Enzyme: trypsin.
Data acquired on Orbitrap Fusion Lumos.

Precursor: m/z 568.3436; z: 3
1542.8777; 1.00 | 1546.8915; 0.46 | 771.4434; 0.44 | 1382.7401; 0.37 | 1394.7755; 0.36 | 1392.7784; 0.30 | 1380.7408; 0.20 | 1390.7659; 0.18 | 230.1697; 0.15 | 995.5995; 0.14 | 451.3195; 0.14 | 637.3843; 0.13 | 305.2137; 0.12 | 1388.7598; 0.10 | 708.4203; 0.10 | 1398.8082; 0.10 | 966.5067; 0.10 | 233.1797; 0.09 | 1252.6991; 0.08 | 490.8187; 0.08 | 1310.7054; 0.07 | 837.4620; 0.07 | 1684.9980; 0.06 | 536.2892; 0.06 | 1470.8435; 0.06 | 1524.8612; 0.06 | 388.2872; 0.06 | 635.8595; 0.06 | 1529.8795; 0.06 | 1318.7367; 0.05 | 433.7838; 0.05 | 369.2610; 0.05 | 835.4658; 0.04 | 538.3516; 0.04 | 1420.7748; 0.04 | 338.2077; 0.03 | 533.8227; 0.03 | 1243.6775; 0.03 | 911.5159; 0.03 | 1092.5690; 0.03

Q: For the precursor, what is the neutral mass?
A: That works out to 1702.009 Da: (m/z − 1.00728) × 3.

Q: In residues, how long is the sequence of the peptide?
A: A total of 7 residues.

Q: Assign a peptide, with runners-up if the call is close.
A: [+304.2071]-K[+304.2071]EEAGEK[+304.2071]
Chance of being right: 99%
Could also be: none in contention

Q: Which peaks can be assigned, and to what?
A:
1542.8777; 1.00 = n/a | 1546.8915; 0.46 = n/a | 771.4434; 0.44 = n/a | 1382.7401; 0.37 = n/a | 1394.7755; 0.36 = n/a | 1392.7784; 0.30 = n/a | 1380.7408; 0.20 = n/a | 1390.7659; 0.18 = n/a | 230.1697; 0.15 = n/a | 995.5995; 0.14 = b3 | 451.3195; 0.14 = y1 | 637.3843; 0.13 = y3 | 305.2137; 0.12 = cleaved tag | 1388.7598; 0.10 = n/a | 708.4203; 0.10 = y4 | 1398.8082; 0.10 = n/a | 966.5067; 0.10 = y6 | 233.1797; 0.09 = n/a | 1252.6991; 0.08 = b6 | 490.8187; 0.08 = n/a | 1310.7054; 0.07 = n/a | 837.4620; 0.07 = y5 | 1684.9980; 0.06 = n/a | 536.2892; 0.06 = n/a | 1470.8435; 0.06 = n/a | 1524.8612; 0.06 = n/a | 388.2872; 0.06 = n/a | 635.8595; 0.06 = n/a | 1529.8795; 0.06 = n/a | 1318.7367; 0.05 = n/a | 433.7838; 0.05 = b2^2 | 369.2610; 0.05 = b1^2 | 835.4658; 0.04 = n/a | 538.3516; 0.04 = n/a | 1420.7748; 0.04 = n/a | 338.2077; 0.03 = n/a | 533.8227; 0.03 = b4^2 | 1243.6775; 0.03 = n/a | 911.5159; 0.03 = n/a | 1092.5690; 0.03 = n/a